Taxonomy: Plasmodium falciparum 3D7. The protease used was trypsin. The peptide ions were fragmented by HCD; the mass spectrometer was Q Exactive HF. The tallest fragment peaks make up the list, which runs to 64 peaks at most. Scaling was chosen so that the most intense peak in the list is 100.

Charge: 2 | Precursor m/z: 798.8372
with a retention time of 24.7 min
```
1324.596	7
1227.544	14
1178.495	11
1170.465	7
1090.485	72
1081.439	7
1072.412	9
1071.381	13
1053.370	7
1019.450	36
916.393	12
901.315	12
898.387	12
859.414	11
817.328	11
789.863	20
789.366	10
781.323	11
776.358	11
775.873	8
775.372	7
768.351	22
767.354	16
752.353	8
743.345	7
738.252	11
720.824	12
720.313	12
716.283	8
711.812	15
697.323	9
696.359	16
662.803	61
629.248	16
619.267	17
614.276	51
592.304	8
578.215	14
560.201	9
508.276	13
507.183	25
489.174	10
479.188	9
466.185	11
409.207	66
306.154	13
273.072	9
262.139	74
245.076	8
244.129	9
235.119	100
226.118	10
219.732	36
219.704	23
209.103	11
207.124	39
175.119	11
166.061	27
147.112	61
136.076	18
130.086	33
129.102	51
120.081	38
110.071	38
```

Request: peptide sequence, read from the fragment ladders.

The precursor at m/z 798.8372 with charge 2+ has a neutral mass of 1595.660 Da.

Reading from the C-terminal end, the y series starts at water plus a proton (19.018):
y1 147.112: +128.094 = K
y2 262.139: +115.027 = D
y3 409.207: +147.068 = F
y4 508.276: +99.069 = V
y6 696.359: +188.083 = a mass that would fit S + T
y7 859.414: +163.055 = Y
y8 1019.450: +160.036 = C(+57.02)
y9 1090.485: +71.035 = A
y10 1227.544: +137.059 = H
y11 1324.596: +97.052 = P
Difference between MH+ and the last y ion: 272.07 = residues not identified by this step

Start at 1.007 (a proton) and follow the b series from the N-terminus:
b ion 273.072: +272.065 = residues not identified by this step
b ion 507.183: +234.111 = a mass that would fit A + Y, or F + S, or H + P
b ion 578.215: +71.032 = A
b ion 738.252: +160.037 = C(+57.02)
b ion 901.315: +163.063 = Y

That gives [gap 272.065]PHAC(cam)Y[gap 188.083]VFDK; these steps do not settle the rest.

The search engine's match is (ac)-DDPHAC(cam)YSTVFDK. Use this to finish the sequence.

(ac)-DD weighs 272.064, for the gap of 272.065.
ST weighs 188.080, for the gap of 188.083.
The whole peptide comes to 1595.656 Da, against 1595.660 measured.

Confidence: 85%
Fragment ions:
ion	m/z
Imm-H	110.071
Imm-F	120.081
y1-H2O	129.102
y1-NH3	130.086
Imm-Y	136.076
y1	147.112
internal-PH-CO	207.124
internal-HA	209.103
internal-PH	235.119
y2-H2O	244.129
a2	245.076
y2	262.139
b2	273.072
internal-PHA	306.154
y3	409.207
internal-PHAC(cam)	466.185
a4	479.188
b4-H2O	489.174
b4	507.183
y4	508.276
b5	578.215
y10++	614.276
internal-PHAC(cam)Y	629.248
y11++	662.803
y6	696.359
internal-PHAC(cam)YS	716.283
y12++	720.313
b6	738.252
y7	859.414
b7	901.315
y8	1019.450
b9-H2O	1071.381
y9	1090.485
y10	1227.544
y11	1324.596